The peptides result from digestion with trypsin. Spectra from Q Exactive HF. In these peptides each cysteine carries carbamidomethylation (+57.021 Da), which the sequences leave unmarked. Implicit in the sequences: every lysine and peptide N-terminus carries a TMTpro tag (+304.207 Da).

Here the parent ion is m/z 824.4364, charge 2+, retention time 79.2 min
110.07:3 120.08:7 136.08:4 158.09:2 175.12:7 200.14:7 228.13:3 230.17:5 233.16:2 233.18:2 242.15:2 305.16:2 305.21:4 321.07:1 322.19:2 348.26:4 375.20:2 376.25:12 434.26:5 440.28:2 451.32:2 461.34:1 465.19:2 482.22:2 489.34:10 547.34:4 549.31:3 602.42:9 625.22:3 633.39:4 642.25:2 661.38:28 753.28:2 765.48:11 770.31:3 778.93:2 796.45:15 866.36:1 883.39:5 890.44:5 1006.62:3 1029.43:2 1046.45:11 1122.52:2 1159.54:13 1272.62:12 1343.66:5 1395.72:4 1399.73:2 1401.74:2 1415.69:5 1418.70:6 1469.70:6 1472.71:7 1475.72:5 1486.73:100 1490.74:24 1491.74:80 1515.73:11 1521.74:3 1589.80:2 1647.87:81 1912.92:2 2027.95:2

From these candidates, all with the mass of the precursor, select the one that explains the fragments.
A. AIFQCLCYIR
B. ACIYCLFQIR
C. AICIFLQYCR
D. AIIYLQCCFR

D, i.e. AIIYLQCCFR.

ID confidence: very high, 99%
Assignments:
* 175.12 = y1
* 322.19 = y2
* 482.22 = y3
* 642.25 = y4
* 770.31 = y5
* 883.39 = y6
* 1046.45 = y7
* 1159.54 = y8
* 1272.62 = y9
* 376.25 = b1
* 489.34 = b2
* 602.42 = b3
* 765.48 = b4
* 1006.62 = b6
* 158.09 = y1-NH3
* 305.16 = y2-NH3
* 465.19 = y3-NH3
* 625.22 = y4-NH3
* 753.28 = y5-NH3
* 866.36 = y6-NH3
* 1029.43 = y7-NH3
* 348.26 = a1
* 461.34 = a2
* 1647.87 = parent
* 120.08 = F immonium
* 136.08 = Y immonium
* 305.21 = tag ion